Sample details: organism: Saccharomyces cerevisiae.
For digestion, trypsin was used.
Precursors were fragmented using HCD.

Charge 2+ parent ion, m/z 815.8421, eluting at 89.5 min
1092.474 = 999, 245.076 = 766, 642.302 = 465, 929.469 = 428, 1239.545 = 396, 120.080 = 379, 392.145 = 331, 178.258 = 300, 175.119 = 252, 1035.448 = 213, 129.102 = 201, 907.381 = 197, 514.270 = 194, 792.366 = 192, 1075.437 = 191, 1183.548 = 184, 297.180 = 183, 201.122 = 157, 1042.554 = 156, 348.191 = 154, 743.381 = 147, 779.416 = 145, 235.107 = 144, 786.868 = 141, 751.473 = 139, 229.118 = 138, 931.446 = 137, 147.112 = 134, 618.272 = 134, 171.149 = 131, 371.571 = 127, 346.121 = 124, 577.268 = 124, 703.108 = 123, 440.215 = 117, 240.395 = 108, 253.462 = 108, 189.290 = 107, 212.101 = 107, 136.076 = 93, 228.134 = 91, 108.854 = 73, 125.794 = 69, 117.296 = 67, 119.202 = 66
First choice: DEFFGQDNTTWDR, 0.99
Error: +0.1 ppm | Bond coverage: 8 of 12 | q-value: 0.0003 | Measured neutral mass: 1629.670 Da | Order not fixed by the main ion series: D1-E2, N8-T9, T10-D12
Labelled peaks:
1092.47 y9
245.08 b2
1239.55 y10
120.08 imm(F)
392.15 b3
175.12 y1
1035.45 y8
907.38 y7
792.37 y6
1075.44 y9-NH3
577.27 y4